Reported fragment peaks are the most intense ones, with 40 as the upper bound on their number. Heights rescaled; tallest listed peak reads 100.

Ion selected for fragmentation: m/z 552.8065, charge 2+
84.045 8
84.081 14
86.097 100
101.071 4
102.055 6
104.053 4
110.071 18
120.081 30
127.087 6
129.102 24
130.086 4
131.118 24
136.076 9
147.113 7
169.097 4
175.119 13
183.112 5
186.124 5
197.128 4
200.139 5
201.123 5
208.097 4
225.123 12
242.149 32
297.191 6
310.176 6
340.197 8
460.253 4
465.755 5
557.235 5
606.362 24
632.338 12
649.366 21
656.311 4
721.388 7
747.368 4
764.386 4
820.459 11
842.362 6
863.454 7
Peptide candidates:
1) IQVDPAK[Carbamyl]YK - good
PTMs: carbamylation on K7
Explained intensity: 58%
Cleavages seen: 5 of 8
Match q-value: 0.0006
Observed mass: 1103.598 Da
Peak labels: 86.097 immonium L/I, 242.149 b2, 129.102 y1-H2O, 649.366 y5, 84.081 immonium K-NH3, 632.338 y5-NH3, 225.123 b2-NH3, 136.076 immonium Y, 340.197 int(PAK[Carbamyl]), 84.045 immonium Q-NH3, 147.113 y1, 863.454 y7, 310.176 y2, 169.097 int(PA), 764.386 y6, 101.071 immonium Q, 130.086 y1-NH3, 747.368 y6-NH3

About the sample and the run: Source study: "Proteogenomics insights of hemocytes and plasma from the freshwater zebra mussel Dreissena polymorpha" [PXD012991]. The sample material stems from Dreissena polymorpha. The digest was prepared with trypsin. The instrument was Q Exactive.